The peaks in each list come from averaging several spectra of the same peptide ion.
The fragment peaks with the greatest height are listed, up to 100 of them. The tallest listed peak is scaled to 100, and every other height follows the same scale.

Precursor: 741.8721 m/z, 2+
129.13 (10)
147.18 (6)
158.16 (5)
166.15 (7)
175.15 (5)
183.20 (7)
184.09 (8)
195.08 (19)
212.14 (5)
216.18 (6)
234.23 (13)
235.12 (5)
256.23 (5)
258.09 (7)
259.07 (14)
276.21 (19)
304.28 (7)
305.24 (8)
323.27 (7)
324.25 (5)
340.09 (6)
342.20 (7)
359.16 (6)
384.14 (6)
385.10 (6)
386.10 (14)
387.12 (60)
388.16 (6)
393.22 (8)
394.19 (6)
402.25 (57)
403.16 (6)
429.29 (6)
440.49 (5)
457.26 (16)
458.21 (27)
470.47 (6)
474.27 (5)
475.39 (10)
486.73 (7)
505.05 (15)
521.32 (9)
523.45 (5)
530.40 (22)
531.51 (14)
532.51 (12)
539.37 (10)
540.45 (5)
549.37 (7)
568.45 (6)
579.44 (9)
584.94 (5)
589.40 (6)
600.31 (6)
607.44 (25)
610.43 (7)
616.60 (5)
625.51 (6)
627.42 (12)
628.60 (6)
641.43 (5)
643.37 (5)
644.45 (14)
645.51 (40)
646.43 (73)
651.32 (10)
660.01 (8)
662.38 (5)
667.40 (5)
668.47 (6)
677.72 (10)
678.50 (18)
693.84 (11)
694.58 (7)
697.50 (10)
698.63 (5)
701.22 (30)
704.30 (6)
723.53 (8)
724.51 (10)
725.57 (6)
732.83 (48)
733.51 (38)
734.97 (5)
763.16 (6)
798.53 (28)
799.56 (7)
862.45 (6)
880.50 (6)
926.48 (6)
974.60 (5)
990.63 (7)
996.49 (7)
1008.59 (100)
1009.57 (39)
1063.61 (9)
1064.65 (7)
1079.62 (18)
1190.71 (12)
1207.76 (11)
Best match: QM(+15.99)QAPITSAHPASK
Reliability: high
PTMs: oxidation on M2; Calculated monoisotopic mass: 1481.7297 Da; Matched intensity: 49%; Order not fixed by the main ion series: Q1-M2, P5-I6
Marked peaks: 129.13 is y1-H2O; 147.18 is y1; 216.18 is y2-H2O; 234.23 is y2; 258.09 is b2-H2O; 259.07 is b2-NH3; 276.21 is b2; 305.24 is y3; 386.10 is b3-H2O; 387.12 is b3-NH3; 388.16 is b3-NH3 M+1; 402.25 is y4; 403.16 is y4 M+1; 457.26 is b4-H2O; 458.21 is b4-NH3; 475.39 is b4; 505.05 is y10++; 521.32 is y5-H2O; 539.37 is y5; 610.43 is y6; 667.40 is b6-H2O; 668.47 is b6-NH3; 697.50 is y7; 698.63 is y7 M+1; 732.83 is precursor-H2O++; 798.53 is y8; 799.56 is y8 M+1; 926.48 is b9-H2O; 990.63 is y10-H2O; 1008.59 is y10; 1009.57 is y10 M+1; 1063.61 is b10-H2O; 1079.62 is y11; 1190.71 is y12-NH3; 1207.76 is y12

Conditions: The sample material stems from Zea mays. Dissociation method: HCD. The fragment scans are low resolution (about ±0.5 m/z).